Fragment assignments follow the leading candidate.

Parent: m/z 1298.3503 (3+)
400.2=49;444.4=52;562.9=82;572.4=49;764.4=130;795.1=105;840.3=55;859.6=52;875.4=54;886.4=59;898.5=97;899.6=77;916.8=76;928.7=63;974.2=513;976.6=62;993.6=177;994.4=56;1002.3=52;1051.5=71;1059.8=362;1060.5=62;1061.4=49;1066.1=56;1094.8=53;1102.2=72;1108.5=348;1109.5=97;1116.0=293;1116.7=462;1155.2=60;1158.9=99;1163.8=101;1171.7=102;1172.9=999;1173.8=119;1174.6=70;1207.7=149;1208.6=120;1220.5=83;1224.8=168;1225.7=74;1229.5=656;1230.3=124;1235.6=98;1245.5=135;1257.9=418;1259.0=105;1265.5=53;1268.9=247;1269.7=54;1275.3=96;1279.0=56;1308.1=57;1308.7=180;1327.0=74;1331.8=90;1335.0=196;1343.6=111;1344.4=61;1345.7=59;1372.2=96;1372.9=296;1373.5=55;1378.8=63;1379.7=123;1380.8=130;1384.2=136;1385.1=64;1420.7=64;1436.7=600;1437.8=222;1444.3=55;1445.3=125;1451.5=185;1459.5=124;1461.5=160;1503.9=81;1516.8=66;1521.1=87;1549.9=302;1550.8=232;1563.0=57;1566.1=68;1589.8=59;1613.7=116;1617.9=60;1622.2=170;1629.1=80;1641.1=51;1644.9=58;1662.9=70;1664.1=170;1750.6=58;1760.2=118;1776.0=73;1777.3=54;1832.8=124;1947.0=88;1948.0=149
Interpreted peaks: 444.4 (b2), 562.9 (b6²⁺), 764.4 (y4), 795.1 (b10²⁺), 859.6 (b11²⁺), 875.4 (y5-NH3), 898.5 (b4), 974.2 (y16²⁺ or b13²⁺), 993.6 (y6), 994.4 (y6 M+1), 1059.8 (b15²⁺), 1108.5 (y7), 1109.5 (y7 M+1), 1116.0 (b16²⁺), 1163.8 (b17-H2O²⁺), 1172.9 (b17²⁺), 1207.7 (y8), 1208.6 (y8 M+1), 1229.5 (b18²⁺), 1257.9 (b19²⁺), 1308.7 (y9), 1335.0 (y22²⁺ or b21-H2O²⁺), 1343.6 (b21²⁺), 1379.7 (y10), 1380.8 (y10 M+1), 1436.7 (y11), 1437.8 (y11 M+1), 1549.9 (y12), 1550.8 (y12 M+1), 1622.2 (b26²⁺), 1644.9 (y13-H2O), 1662.9 (y13), 1750.6 (b28-H2O²⁺), 1947.0 (y16 or b13)
Candidates:
* (tmt)-LTPK(tmt)PETSFEENDGNIILGATVDTQLC(cam)DK(tmt) (99%)
Modified residues: a TMT 6/10/11-plex tag on the N-terminus, a TMT 6/10/11-plex tag on K4, carbamidomethylation on C27 and a TMT 6/10/11-plex tag on K29 | Chemical formula: C161[13C]12H281N38[15N]3O57S | Precursor error: -2.4 ppm | Share of listed intensity explained: 54% | Cleavages seen: 16 of 28 | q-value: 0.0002 | Protein's organism: Homo sapiens

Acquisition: The sample under study is from Homo sapiens. The proteins were cleaved with trypsin. Instrument = Orbitrap Fusion; fragmentation = CID. Fragments were measured at unit resolution, so match them within 0.5 m/z.